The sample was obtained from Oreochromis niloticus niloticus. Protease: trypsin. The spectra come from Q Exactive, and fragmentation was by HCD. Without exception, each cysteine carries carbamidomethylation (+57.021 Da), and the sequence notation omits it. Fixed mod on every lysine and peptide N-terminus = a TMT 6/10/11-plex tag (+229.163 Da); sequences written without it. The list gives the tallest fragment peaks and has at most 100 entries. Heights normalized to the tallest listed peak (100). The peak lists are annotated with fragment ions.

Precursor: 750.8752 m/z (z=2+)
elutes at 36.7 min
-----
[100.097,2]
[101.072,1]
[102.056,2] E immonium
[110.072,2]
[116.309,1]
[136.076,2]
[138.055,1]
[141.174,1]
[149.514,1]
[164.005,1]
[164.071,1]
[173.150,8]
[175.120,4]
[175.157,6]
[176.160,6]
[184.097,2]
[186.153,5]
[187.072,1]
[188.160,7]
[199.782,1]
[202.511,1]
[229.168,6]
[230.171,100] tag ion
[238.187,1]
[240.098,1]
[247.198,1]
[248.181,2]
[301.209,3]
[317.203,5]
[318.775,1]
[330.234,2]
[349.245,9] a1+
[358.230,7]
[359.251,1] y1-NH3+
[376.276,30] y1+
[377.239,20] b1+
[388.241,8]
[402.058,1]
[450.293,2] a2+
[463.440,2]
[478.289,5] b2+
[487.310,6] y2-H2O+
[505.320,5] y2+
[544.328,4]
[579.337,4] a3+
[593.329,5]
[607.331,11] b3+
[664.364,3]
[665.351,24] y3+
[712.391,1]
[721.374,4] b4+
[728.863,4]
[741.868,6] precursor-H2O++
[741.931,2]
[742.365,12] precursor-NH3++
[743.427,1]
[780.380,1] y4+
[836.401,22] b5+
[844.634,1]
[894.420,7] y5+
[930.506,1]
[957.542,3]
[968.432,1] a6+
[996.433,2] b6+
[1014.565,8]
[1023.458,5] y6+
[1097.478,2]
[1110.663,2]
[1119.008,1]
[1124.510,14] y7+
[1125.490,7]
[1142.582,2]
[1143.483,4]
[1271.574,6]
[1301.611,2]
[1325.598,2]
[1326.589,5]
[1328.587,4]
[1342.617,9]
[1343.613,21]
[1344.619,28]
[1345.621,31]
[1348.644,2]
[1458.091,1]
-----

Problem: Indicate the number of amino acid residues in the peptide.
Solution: Number of residues: 8.

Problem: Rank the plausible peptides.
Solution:
* FTENDCEK, probability 99%

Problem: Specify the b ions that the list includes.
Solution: b1, b2, b3, b4, b5 and b6.

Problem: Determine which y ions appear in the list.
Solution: y1, y2, y3, y4, y5, y6 and y7.

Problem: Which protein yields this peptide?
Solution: Catenin, beta like 1 (CTNNBL1, I3JRU4), residues 444 to 451.